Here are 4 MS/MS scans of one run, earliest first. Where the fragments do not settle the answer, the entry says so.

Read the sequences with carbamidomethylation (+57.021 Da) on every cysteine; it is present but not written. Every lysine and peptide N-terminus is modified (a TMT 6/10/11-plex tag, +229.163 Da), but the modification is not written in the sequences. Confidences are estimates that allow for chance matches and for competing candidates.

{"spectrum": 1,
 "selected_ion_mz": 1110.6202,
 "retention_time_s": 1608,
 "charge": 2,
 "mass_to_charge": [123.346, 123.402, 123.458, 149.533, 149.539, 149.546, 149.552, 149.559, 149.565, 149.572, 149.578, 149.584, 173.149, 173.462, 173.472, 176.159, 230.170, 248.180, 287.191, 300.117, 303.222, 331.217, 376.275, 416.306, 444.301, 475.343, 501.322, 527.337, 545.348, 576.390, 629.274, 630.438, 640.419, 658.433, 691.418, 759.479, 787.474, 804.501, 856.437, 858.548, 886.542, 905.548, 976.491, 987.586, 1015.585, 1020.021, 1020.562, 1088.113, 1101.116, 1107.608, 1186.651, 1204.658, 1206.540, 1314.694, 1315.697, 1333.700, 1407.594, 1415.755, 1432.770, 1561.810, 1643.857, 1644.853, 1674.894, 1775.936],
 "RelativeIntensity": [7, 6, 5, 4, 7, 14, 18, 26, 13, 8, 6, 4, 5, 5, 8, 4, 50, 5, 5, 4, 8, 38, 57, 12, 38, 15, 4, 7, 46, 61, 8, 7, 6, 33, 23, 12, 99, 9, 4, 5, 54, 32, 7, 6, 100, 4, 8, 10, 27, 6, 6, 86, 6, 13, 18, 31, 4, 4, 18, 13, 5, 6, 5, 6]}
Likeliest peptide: TITLEVEPSDTIDTVK at M+1 (confidence 99%)
Elemental formula: C92[13C]8H169N19[15N]2O34
Backbone bonds with an ion: 14 of 15
Protein's organism: Chaetomium thermophilum
Neutral mass: 2219.226 Da (M+1 peak)
Peak identities:
230.170: whole tag
300.117: internal PSD
303.222: a_1
331.217: b_1
376.275: y_1
416.306: a_2
444.301: b_2
475.343: y_2
527.337: b_3-H2O
545.348: b_3
576.390: y_3
629.274: internal PSDTID
630.438: a_4
640.419: b_4-H2O
658.433: b_4
691.418: y_4
759.479: a_5
787.474: b_5
804.501: y_5
858.548: a_6
886.542: b_6
905.548: y_6
987.586: a_7
1015.585: b_7
1101.116: prec-H2O²⁺
1107.608: y_8
1186.651: y_9-H2O
1204.658: y_9
1314.694: b_10
1315.697: y_10-H2O
1333.700: y_10
1415.755: b_11
1432.770: y_11
1561.810: y_12
1643.857: b_13
1644.853: b_13 M+1
1674.894: y_13
1775.936: y_14

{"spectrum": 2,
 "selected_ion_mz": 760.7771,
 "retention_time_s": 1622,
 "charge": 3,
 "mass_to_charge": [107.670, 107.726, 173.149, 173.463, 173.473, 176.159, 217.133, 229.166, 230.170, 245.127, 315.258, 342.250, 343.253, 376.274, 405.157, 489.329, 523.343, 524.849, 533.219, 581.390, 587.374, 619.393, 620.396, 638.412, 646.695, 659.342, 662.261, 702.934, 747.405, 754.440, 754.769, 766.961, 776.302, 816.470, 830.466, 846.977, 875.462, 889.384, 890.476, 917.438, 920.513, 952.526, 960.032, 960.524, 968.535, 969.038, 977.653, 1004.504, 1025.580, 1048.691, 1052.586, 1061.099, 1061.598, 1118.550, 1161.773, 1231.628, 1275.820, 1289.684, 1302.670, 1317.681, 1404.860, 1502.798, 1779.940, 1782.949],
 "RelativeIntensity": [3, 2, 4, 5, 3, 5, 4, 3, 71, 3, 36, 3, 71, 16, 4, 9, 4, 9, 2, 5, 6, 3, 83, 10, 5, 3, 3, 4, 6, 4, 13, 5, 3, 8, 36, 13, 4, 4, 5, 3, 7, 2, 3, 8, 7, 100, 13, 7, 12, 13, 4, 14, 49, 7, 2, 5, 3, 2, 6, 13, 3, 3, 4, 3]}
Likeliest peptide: LPFCQENLAKPFK at M+1 (confidence 99%)
Elemental formula: C98[13C]12H174N21[15N]3O25S
Backbone bonds with an ion: 12 of 12
Protein's organism: Chaetomium thermophilum
Neutral mass: 2279.309 Da (M+1 peak)
Peak identities:
217.133: internal PF-CO
230.170: whole tag
245.127: internal PF
315.258: a_1
343.253: b_1
376.274: y_1
405.157: internal PFC
489.329: y_4²⁺
523.343: y_2
524.849: y_5²⁺
533.219: internal PFCQ
581.390: y_6²⁺
587.374: b_3
620.396: y_3
638.412: y_7²⁺
662.261: internal PFCQE
702.934: y_8²⁺
747.405: b_4
754.440: prec-H2O³⁺
754.769: prec-NH3³⁺
766.961: y_9²⁺
776.302: internal PFCQEN
830.466: b_10²⁺
846.977: y_10²⁺
875.462: b_5
920.513: y_11²⁺
952.526: b_12²⁺
960.032: y_12-H2O²⁺
960.524: y_12-NH3²⁺
969.038: y_12²⁺
977.653: y_4
1004.504: b_6
1048.691: y_5
1118.550: b_7
1161.773: y_6
1231.628: b_8
1275.820: y_7
1302.670: b_9
1404.860: y_8

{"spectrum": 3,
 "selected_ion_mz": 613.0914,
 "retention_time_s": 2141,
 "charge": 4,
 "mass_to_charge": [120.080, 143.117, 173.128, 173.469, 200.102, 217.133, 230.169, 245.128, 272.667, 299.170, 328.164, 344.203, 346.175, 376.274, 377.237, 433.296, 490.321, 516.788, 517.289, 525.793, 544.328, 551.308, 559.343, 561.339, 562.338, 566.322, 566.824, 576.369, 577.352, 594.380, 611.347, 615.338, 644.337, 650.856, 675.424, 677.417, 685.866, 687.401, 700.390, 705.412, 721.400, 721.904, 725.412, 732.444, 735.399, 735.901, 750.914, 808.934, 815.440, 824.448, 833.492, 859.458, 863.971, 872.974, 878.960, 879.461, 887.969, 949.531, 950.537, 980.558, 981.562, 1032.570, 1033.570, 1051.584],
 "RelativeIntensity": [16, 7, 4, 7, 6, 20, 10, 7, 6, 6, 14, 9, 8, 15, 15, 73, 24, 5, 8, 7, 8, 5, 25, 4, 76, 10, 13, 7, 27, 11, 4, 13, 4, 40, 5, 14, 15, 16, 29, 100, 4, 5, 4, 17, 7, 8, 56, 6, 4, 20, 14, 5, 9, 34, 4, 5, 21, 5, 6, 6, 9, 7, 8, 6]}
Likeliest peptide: unknown
Neutral mass: 2448.336 Da

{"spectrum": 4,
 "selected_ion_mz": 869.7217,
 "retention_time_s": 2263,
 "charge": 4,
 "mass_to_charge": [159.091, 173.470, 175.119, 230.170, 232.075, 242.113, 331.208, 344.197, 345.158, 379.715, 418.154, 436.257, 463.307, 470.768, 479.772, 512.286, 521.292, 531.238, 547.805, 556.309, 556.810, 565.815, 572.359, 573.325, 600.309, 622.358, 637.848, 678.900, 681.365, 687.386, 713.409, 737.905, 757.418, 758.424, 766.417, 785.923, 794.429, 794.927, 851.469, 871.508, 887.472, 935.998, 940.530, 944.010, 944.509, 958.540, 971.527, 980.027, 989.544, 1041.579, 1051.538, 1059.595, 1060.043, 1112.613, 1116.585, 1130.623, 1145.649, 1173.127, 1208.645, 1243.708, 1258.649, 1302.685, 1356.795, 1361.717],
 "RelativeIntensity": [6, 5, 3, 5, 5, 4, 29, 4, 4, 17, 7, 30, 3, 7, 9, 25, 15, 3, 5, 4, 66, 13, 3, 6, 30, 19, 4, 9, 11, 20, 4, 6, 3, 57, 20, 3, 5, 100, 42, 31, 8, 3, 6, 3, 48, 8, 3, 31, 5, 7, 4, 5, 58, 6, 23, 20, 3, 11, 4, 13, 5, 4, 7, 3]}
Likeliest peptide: TLQDAISTALLCAWLGGLSESTKPGDVGR at M+1 (confidence 99%)
Elemental formula: C146[13C]8H254N38[15N]2O48S
Backbone bonds with an ion: 21 of 28
Protein's organism: Chaetomium thermophilum
Neutral mass: 3474.858 Da (M+1 peak)
Peak identities:
159.091: immonium W
175.119: y_1
230.170: whole tag
232.075: internal CA
331.208: y_3
345.158: internal LCA
418.154: internal CAW
531.238: internal LCAW
572.359: b_3
573.325: y_9²⁺
600.309: y_6
637.848: y_10²⁺
681.365: y_11²⁺
687.386: b_4
737.905: y_12²⁺
757.418: y_13-H2O²⁺
758.424: b_5
766.417: y_13²⁺
785.923: y_14-H2O²⁺
794.927: y_14²⁺
851.469: y_15²⁺
871.508: b_6
935.998: y_16-NH3²⁺
940.530: b_7-H2O
944.509: y_16²⁺
958.540: b_7
980.027: y_17²⁺
1041.579: b_8-H2O
1051.538: y_18-NH3²⁺
1059.595: b_8
1060.043: y_18²⁺
1112.613: b_9-H2O
1116.585: y_19²⁺
1130.623: b_9
1145.649: y_9
1173.127: y_20²⁺
1208.645: y_21²⁺
1243.708: b_10
1302.685: y_23²⁺
1356.795: b_11
1361.717: y_11

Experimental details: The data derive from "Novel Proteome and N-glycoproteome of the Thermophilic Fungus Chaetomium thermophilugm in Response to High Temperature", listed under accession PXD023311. The sample was sourced from Thermochaetoides thermophila. Proteins were cut into peptides with trypsin. Instrument: Q Exactive Plus, HCD.